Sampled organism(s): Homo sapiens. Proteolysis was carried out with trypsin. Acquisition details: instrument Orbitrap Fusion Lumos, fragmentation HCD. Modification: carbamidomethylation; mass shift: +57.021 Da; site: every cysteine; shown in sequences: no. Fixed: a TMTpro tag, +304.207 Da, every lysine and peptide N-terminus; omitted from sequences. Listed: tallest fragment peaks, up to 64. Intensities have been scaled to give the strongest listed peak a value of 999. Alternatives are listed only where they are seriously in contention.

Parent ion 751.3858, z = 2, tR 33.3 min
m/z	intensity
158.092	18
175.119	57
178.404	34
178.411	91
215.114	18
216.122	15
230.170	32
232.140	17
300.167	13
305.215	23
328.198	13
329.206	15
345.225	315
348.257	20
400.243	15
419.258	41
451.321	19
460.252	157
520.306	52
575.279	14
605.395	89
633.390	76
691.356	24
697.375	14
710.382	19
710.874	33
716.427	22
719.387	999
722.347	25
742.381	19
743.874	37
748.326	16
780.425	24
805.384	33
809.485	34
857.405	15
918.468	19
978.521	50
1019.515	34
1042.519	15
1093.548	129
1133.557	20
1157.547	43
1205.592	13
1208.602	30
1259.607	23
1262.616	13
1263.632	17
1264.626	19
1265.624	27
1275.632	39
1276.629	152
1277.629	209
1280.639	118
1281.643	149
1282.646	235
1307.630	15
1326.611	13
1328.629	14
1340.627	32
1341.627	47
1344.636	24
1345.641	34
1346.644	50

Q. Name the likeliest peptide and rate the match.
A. NTIM[Oxidation]FDDIGR (very high, 99%)

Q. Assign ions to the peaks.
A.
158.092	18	y1-NH3
175.119	57	y1
178.404	34	none
178.411	91	none
215.114	18	y2-NH3
216.122	15	none
230.170	32	none
232.140	17	y2
300.167	13	none
305.215	23	intact tag
328.198	13	y3-NH3
329.206	15	none
345.225	315	y3
348.257	20	none
400.243	15	none
419.258	41	b1
451.321	19	none
460.252	157	y4
520.306	52	b2
575.279	14	y5
605.395	89	a3
633.390	76	b3
691.356	24	none
697.375	14	none
710.382	19	none
710.874	33	none
716.427	22	b4-CH4SO
719.387	999	p-CH4SO(2+)
722.347	25	y6
742.381	19	p-H2O(2+)
743.874	37	none
748.326	16	none
780.425	24	b4
805.384	33	y7-CH4SO
809.485	34	none
857.405	15	none
918.468	19	y8-CH4SO
978.521	50	b6-CH4SO
1019.515	34	y9-CH4SO
1042.519	15	b6
1093.548	129	b7-CH4SO
1133.557	20	none
1157.547	43	b7
1205.592	13	none
1208.602	30	none
1259.607	23	none
1262.616	13	none
1263.632	17	none
1264.626	19	none
1265.624	27	none
1275.632	39	none
1276.629	152	none
1277.629	209	none
1280.639	118	none
1281.643	149	none
1282.646	235	none
1307.630	15	none
1326.611	13	none
1328.629	14	none
1340.627	32	none
1341.627	47	none
1344.636	24	none
1345.641	34	none
1346.644	50	none

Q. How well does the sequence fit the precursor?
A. The m/z should be 751.3856 in theory, so the error is +0.2 ppm.

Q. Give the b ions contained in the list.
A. b1, b2, b3, b4, b6 and b7.